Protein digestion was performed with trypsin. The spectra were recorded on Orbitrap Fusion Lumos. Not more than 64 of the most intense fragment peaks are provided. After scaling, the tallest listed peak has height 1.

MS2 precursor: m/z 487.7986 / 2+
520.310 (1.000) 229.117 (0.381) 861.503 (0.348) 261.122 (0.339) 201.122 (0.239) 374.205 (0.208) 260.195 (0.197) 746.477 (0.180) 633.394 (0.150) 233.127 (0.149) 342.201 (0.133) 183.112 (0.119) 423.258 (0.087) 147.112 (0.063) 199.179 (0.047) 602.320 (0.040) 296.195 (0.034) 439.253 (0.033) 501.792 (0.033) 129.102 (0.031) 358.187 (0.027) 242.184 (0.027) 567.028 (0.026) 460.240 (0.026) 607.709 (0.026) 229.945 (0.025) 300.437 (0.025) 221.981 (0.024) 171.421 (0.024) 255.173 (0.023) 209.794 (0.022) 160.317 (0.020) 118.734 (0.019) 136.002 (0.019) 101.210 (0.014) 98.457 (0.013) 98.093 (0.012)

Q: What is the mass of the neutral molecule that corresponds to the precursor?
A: (m/z − 1.00728) × 2 = 973.583 Da.

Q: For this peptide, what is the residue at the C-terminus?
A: K, that is, lysine.

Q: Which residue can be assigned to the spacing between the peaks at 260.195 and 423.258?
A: The distance between the peaks is 163.063, which fits the residue mass of tyrosine (Y), 163.063.

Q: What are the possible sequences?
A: IDLLPYLK
Estimated confidence: 99%

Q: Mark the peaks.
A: y4 520.310; b2 229.117; y7 861.503; PY internal 261.122; a2 201.122; LPY internal 374.205; y2 260.195; y6 746.477; y5 633.394; PY-CO internal 233.127; b3 342.201; y3 423.258; y1 147.112; DLLP internal 439.253; y1-H2O 129.102; y2-H2O 242.184

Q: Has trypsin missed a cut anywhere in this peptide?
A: Count: 0.

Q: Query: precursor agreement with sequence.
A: The calculated value is m/z 487.7997, and the resulting error is -2.2 ppm.

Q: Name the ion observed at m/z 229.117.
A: mz=229.117; ion=b2; description=the first 2 residues (ID), charge 1+

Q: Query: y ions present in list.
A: y1, y2, y3, y4, y5, y6 and y7.